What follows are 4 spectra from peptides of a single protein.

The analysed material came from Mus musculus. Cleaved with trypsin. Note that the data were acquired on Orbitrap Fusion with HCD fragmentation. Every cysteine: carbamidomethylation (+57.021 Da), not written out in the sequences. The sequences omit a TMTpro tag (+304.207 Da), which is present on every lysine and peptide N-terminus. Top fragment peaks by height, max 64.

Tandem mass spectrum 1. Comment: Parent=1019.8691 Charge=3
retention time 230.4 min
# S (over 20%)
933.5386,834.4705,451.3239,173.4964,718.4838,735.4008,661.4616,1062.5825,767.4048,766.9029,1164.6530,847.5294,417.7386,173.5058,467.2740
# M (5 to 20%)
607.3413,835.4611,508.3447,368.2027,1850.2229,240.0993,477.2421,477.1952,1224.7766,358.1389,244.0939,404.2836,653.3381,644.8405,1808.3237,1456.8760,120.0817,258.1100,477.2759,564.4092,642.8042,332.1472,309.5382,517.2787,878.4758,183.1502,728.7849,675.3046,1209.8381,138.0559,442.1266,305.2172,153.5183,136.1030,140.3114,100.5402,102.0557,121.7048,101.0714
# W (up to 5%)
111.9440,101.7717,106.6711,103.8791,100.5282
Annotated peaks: 101.0714 (immonium Q) | 102.0557 (immonium E) | 120.0817 (immonium F) | 240.0993 (EQ-H2O internal) | 244.0939 (QD internal) | 258.1100 (EQ internal) | 305.2172 (whole tag) | 358.1389 (QDN internal) | 451.3239 (y1) | 564.4092 (y2) | 607.3413 (b3) | 661.4616 (y3) | 718.4838 (y4) | 735.4008 (b4) | 834.4705 (b5) | 847.5294 (y5) | 933.5386 (b6) | 1062.5825 (b7) | 1164.6530 (y8)
Call: SSQQVVEQDNLFDVSTEEGPIK 99%

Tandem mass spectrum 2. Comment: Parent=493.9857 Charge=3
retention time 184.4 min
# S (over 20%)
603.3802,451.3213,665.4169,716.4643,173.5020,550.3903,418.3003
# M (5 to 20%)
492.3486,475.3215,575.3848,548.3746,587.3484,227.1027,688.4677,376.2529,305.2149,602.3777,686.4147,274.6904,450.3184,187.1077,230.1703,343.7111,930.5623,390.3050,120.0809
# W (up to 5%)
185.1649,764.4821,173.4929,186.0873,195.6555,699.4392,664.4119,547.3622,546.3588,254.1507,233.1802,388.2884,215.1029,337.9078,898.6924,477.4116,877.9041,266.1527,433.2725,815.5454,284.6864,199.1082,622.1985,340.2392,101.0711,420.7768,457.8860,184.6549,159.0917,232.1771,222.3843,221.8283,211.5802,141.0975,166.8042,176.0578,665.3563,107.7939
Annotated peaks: 101.0711 (immonium Q) | 186.0873 (GQ internal) | 187.1077 (VD-CO internal) | 215.1029 (VD internal) | 305.2149 (whole tag) | 390.3050 (a1) | 418.3003 (b1) | 451.3213 (y1) | 475.3215 (b2) | 550.3903 (y2) | 575.3848 (a3) | 603.3802 (b3) | 665.4169 (y3) | 688.4677 (a4) | 699.4392 (b4-NH3) | 716.4643 (b4) | 764.4821 (y4) | 930.5623 (b6)
Call: IGQLVDVK 99%

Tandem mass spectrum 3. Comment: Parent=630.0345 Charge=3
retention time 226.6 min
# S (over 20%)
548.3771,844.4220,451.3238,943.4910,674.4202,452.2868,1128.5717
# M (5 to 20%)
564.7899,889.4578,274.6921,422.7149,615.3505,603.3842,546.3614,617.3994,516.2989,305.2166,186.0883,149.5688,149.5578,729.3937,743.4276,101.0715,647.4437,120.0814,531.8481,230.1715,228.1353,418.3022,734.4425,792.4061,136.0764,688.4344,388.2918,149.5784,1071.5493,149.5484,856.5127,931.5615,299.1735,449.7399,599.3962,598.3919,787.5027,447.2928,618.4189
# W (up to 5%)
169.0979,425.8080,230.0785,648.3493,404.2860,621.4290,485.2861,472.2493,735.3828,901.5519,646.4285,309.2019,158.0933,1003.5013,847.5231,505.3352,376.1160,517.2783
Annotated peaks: 101.0715 (immonium Q) | 120.0814 (immonium F) | 136.0764 (immonium Y) | 158.0933 (QG-CO internal) | 186.0883 (QG internal) | 228.1353 (VQ internal) | 230.0785 (ND internal) | 274.6921 (y2^2) | 299.1735 (QGL internal) | 305.2166 (whole tag) | 451.3238 (y1) | 452.2868 (b1) | 548.3771 (y2) | 615.3505 (b2) | 647.4437 (y3) | 729.3937 (b3) | 844.4220 (b4) | 943.4910 (b5) | 1071.5493 (b6) | 1128.5717 (b7)
Call: FYNDVQGLVPK 99%

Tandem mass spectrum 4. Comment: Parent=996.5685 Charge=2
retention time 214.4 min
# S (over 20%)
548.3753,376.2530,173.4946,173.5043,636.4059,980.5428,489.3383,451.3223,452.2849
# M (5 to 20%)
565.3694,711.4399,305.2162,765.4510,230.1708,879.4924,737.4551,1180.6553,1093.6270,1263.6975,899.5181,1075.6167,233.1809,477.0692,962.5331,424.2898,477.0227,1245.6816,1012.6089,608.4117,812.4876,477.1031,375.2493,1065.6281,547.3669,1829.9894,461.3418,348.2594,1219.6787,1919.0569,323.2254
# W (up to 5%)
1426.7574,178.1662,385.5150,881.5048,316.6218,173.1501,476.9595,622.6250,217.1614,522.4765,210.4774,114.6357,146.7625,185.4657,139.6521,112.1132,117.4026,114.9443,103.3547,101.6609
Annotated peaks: 305.2162 (whole tag) | 348.2594 (a1) | 376.2530 (b1) | 451.3223 (y1) | 461.3418 (a2) | 489.3383 (b2) | 548.3753 (y2) | 608.4117 (a3) | 636.4059 (b3) | 711.4399 (y3) | 737.4551 (a4) | 765.4510 (b4) | 812.4876 (y4) | 879.4924 (b5) | 881.5048 (y5-H2O) | 899.5181 (y5) | 962.5331 (b6-H2O) | 980.5428 (b6) | 1012.6089 (y6) | 1065.6281 (a7) | 1075.6167 (b7-H2O) | 1093.6270 (b7) | 1180.6553 (b8) | 1263.6975 (b9-H2O) | 1426.7574 (b10-H2O)
Call: AIFENTLSTYPK 99%

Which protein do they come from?
Protein RRP5 homolog (Pdcd11, Q6NS46).